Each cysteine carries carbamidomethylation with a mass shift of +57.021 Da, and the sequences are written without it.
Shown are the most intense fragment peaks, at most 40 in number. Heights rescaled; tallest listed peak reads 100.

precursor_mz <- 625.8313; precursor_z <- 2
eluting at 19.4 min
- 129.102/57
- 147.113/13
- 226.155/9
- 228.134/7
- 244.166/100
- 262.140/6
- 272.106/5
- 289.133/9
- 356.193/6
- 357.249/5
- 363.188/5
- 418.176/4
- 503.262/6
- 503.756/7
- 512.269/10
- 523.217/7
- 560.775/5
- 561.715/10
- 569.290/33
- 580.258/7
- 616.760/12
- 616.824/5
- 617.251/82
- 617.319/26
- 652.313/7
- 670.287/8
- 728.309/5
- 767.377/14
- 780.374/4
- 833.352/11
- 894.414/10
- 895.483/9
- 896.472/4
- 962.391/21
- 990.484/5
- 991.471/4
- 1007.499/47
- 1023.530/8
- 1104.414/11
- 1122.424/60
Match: INQKCSYIPK
Match confidence: 99%
Competing matches: none
PTMs: only the fixed ones
Mass error: -0.7 ppm
Share of listed intensity explained: 57%
Neutral mass: 1249.648 Da
Order not fixed by the main ion series: C5-Y7
Fragment assignments: y1+ 147.11 | y2+ 244.17 | y3+ 357.25 | y6+ 767.38 | y8+ 1023.53 | y8++ 512.27 | y9++ 569.29 | b2+ 228.13 | b3+ 356.19 | b7+ 894.41 | b8+ 1007.50 | y1-H2O+ 129.10 | y2-H2O+ 226.16 | y8-H2O++ 503.26 | y8-NH3++ 503.76 | y9-NH3++ 560.78 | p-H2O++ 616.82 | p-NH3++ 617.32 | internal-KC 289.13

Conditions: Sample conditions: run type: standard. The fragmentation method was HCD. Origin: chemical peptide synthesis.